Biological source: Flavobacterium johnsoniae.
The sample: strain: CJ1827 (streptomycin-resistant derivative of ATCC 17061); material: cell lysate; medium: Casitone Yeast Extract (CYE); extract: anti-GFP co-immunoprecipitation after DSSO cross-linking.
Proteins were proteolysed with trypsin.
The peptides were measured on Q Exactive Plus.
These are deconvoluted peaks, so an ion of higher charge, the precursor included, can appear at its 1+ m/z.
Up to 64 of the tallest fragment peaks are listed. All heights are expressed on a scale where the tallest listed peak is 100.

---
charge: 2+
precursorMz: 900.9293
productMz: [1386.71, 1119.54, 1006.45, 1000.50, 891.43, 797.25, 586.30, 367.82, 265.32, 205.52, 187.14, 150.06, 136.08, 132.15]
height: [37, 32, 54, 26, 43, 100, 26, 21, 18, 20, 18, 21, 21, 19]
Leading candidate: ENGNPGLIDGFTPE(+57.02)QR, speculative, 35%
Neutral mass: 1799.844 Da
Assignments: 586.30 = y4 | 891.43 = y7 +GFT | 1006.45 = y8 +D | 1119.54 = y9 +I | 1386.71 = y12 +PGL